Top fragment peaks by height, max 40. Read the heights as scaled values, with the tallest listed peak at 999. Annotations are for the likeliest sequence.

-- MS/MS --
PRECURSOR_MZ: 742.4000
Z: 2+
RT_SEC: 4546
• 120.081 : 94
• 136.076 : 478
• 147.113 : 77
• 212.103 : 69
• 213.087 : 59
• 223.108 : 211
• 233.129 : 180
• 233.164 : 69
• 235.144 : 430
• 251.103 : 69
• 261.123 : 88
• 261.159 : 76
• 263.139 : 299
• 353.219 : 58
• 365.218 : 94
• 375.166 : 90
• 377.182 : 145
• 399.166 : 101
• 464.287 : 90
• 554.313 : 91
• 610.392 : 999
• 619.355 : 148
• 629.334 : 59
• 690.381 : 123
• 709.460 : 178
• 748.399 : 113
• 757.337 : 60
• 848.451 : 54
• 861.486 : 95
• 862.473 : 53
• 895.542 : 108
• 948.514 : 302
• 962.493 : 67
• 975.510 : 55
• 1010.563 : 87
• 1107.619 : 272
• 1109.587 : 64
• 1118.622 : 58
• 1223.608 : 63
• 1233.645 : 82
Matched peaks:
y1 +K	147.11
y6	610.39
y7 +V	709.46
y8 +W	895.54
y9 +D	1010.56
y10 +P	1107.62
y10^2+	554.31
b2 +YV	263.14
b3 +N	377.18
b6-H2O	757.34
a2	235.14
internal NP	212.10
internal PD	213.09
internal VPPA	365.22
internal PDW	399.17
internal PPAVV	464.29
imm(Y)	136.08
Candidates, best first:
1) YVNPDWVPPAVVK (prob. 0.99)
Mods: none; Theoretical neutral mass: 1482.7871 Da; Error: -1.1 ppm; Share of listed intensity explained: 62%; Observed mass: 1482.785 Da; Order not fixed by the main ion series: Y1-V2, P8-V12

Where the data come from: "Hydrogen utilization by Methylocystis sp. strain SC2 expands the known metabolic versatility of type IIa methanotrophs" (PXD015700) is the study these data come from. The analysed material came from Methylocystis hydrogenophila. Recorded for this sample: strain: SC2; material: cells. Proteins were subjected to digestion with trypsin. MS used: Q Exactive.